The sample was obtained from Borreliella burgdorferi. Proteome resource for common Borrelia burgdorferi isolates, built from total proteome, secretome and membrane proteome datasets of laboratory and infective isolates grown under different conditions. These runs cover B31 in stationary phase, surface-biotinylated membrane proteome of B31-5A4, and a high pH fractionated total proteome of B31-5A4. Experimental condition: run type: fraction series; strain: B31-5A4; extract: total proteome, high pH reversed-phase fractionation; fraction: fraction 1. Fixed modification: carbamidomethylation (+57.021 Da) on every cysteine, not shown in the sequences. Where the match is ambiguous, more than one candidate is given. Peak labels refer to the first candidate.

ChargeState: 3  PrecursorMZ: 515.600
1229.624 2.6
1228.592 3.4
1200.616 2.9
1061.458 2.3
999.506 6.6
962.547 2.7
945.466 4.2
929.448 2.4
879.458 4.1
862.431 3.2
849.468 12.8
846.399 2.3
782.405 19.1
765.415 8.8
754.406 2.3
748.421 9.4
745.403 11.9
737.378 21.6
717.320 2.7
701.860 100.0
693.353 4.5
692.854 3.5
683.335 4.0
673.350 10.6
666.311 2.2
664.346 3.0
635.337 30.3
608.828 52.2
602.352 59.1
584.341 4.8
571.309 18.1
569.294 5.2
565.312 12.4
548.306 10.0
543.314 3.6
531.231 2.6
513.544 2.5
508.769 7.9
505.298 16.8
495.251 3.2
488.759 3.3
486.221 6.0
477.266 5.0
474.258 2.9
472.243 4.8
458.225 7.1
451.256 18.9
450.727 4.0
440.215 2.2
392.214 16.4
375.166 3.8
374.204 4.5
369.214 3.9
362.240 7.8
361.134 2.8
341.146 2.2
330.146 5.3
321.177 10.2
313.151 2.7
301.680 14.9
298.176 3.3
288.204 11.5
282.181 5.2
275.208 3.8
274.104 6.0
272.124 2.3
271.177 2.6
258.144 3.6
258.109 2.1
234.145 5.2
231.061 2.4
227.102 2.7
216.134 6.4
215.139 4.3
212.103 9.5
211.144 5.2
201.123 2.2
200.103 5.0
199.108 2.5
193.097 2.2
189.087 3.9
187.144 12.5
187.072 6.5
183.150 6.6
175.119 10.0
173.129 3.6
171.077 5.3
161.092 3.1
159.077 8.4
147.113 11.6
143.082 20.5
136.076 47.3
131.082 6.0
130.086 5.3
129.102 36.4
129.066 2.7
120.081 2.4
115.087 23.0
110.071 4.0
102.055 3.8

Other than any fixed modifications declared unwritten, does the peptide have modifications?
No.

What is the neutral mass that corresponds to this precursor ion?
The value is 1543.778 Da, the product of (m/z − 1.00728) and 3.

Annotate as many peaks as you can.
y12(2+) (701.860), y10(2+) (608.828), a2 (115.087), y13(2+) (737.378), b2 (143.082), y7(2+) (451.256), y9(2+) (565.312), y6 (745.403), y2 (288.204), y11(2+) (673.350), y1 (175.119), y8(2+) (508.769), y8-NH3 (999.506), internal GES (274.104), b3 (200.103), y12-NH3(2+) (693.353), E immonium (102.055), y12-H2O(2+) (692.854), y11-H2O(2+) (664.346), y2-NH3 (271.177), internal AGE (258.109)

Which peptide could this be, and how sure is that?
AAGESIDRPCSILR
Estimated probability: 99%

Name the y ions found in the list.
y1, y2, y6, y7, y8, y9, y10, y11, y12 and y13.